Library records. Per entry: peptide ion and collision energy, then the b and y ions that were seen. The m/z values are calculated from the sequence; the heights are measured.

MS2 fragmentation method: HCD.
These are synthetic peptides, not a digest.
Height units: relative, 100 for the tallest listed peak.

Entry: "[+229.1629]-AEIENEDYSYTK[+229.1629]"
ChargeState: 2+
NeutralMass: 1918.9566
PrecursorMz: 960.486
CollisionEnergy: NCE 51
mz: [301.21, 376.28, 430.25, 477.32, 543.33, 640.39, 672.38, 786.42, 915.46, 1030.49]
intensity: [73.0, 12.0, 100.0, 6.0, 14.0, 2.0, 10.0, 3.0, 1.0, 2.0]
label: ["b1", "y1", "b2", "y2", "b3", "y3", "b4", "b5", "b6", "b7"]

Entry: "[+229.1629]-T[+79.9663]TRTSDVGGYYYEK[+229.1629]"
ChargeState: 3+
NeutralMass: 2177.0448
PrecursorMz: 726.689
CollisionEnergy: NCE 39
mz: [334.67, 376.28, 385.19, 411.18, 486.22, 505.32, 535.76, 564.27, 592.78, 668.38, 674.31, 831.45, 833.92, 884.44, 994.51, 1051.53, 1108.55, 1207.62, 1409.68, 1510.73]
intensity: [9.0, 95.0, 2.0, 11.0, 34.0, 90.0, 2.0, 4.0, 7.0, 100.0, 9.0, 39.0, 3.0, 9.0, 6.0, 9.0, 15.0, 14.0, 2.0, 2.0]
label: ["b3^2+", "y1", "b4^2+", "b1", "b6^2+", "y2", "b7^2+", "b8^2+", "b9^2+", "y3", "b10^2+", "y4", "y12^2+", "y13^2+", "y5", "y6", "y7", "y8", "y10", "y11"]

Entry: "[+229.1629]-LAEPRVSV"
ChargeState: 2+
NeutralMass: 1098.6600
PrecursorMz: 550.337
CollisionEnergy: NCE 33
mz: [118.09, 205.12, 343.25, 398.75, 414.29, 448.28, 491.80, 543.33, 557.34, 686.38, 757.42]
intensity: [1.0, 10.0, 11.0, 16.0, 10.0, 3.0, 6.0, 100.0, 93.0, 1.0, 8.0]
label: ["y1", "y2", "b1", "b5^2+", "b2", "b6^2+", "b7^2+", "b3", "y5", "y6", "y7"]

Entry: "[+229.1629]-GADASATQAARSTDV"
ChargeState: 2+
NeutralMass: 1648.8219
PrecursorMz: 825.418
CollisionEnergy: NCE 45
mz: [118.09, 233.11, 287.19, 358.23, 473.26, 544.29, 577.29, 615.33, 631.32, 648.33, 702.36, 719.37, 766.88, 803.41, 847.43, 931.47, 948.47, 1002.51, 1019.51, 1073.54, 1106.54, 1177.58, 1292.61, 1363.64]
intensity: [1.0, 8.0, 30.0, 17.0, 100.0, 30.0, 4.0, 5.0, 48.0, 4.0, 42.0, 4.0, 8.0, 21.0, 4.0, 15.0, 3.0, 7.0, 4.0, 4.0, 2.0, 20.0, 2.0, 2.0]
label: ["y1", "y2", "b1", "b2", "b3", "b4", "y5", "b11^2+", "b5", "y6", "b6", "y7", "b14^2+", "b7", "y8", "b8", "y9", "b9", "y10", "b10", "y11", "y12", "y13", "y14"]

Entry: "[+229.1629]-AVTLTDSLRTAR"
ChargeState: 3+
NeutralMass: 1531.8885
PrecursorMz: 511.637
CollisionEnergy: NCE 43
mz: [175.12, 246.16, 252.16, 301.21, 308.70, 347.20, 352.21, 400.28, 409.73, 460.25, 501.32, 503.30, 516.79, 567.32, 614.41, 616.85, 644.38, 703.42, 715.46, 830.48, 917.51, 919.50, 1030.60]
intensity: [65.0, 13.0, 3.0, 79.0, 4.0, 31.0, 61.0, 83.0, 3.0, 3.0, 100.0, 3.0, 4.0, 5.0, 19.0, 5.0, 6.0, 6.0, 3.0, 14.0, 3.0, 3.0, 3.0]
label: ["y1", "y2", "y4^2+", "b1", "y5^2+", "y3", "y6^2+", "b2", "y7^2+", "y8^2+", "b3", "y4", "y9^2+", "y10^2+", "b4", "y11^2+", "b10^2+", "y6", "b5", "b6", "b7", "y8", "b8"]

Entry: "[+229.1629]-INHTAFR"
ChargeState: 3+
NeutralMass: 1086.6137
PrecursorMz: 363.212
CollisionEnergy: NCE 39
mz: [175.12, 297.68, 322.19, 343.25, 393.22, 457.30, 494.27, 594.36]
intensity: [100.0, 6.0, 23.0, 61.0, 47.0, 91.0, 42.0, 4.0]
label: ["y1", "b3^2+", "y2", "b1", "y3", "b2", "y4", "b3"]

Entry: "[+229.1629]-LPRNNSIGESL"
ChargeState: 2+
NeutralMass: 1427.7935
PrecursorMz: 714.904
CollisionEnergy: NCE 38
mz: [132.10, 219.13, 343.25, 348.18, 405.20, 412.75, 440.31, 456.27, 512.81, 541.32, 596.41, 605.84, 649.36, 824.49, 911.53, 1081.63, 1086.55, 1210.67]
intensity: [32.0, 76.0, 100.0, 2.0, 2.0, 17.0, 3.0, 52.0, 20.0, 40.0, 5.0, 89.0, 32.0, 4.0, 11.0, 6.0, 65.0, 11.0]
label: ["y1", "y2", "b1", "y3", "y4", "b5^2+", "b2", "b6^2+", "b7^2+", "b8^2+", "b3", "b9^2+", "b10^2+", "b5", "b6", "b8", "y10", "b9"]

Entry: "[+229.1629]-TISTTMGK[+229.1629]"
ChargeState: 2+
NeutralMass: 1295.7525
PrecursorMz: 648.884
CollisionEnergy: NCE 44
mz: [331.22, 376.28, 433.30, 444.30, 531.33, 564.34, 632.38, 665.39, 733.43, 766.43, 853.47, 864.47, 921.49, 966.55]
intensity: [100.0, 25.0, 51.0, 38.0, 30.0, 30.0, 19.0, 22.0, 22.0, 16.0, 27.0, 7.0, 4.0, 10.0]
label: ["b1", "y1", "y2", "b2", "b3", "y3", "b4", "y4", "b5", "y5", "y6", "b6", "b7", "y7"]

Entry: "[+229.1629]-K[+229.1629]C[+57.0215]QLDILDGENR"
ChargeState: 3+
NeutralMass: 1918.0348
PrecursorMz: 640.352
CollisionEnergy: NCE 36
mz: [175.12, 289.16, 294.22, 374.23, 438.26, 475.23, 494.80, 552.32, 587.43, 590.25, 608.86, 665.40, 703.34, 722.92, 751.43, 815.95, 816.42, 872.97, 875.52, 931.45, 1044.53, 1103.63, 1172.59, 1216.71, 1332.62]
intensity: [14.0, 32.0, 4.0, 5.0, 18.0, 61.0, 9.0, 100.0, 2.0, 8.0, 25.0, 13.0, 11.0, 48.0, 11.0, 15.0, 33.0, 10.0, 1.0, 13.0, 7.0, 4.0, 3.0, 2.0, 4.0]
label: ["y1", "y2", "b1^2+", "b2^2+", "b3^2+", "y4", "b4^2+", "b5^2+", "b1", "y5", "b6^2+", "b7^2+", "y6", "b8^2+", "b9^2+", "b10^2+", "y7", "b11^2+", "b3", "y8", "y9", "b5", "y10", "b6", "y11"]

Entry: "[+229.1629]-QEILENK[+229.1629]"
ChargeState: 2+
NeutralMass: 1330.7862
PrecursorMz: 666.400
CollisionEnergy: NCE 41
mz: [358.23, 376.28, 487.27, 490.32, 600.36, 619.36, 713.44, 732.45, 842.48, 845.53]
intensity: [43.0, 46.0, 100.0, 47.0, 73.0, 38.0, 51.0, 42.0, 34.0, 12.0]
label: ["b1", "y1", "b2", "y2", "b3", "y3", "b4", "y4", "b5", "y5"]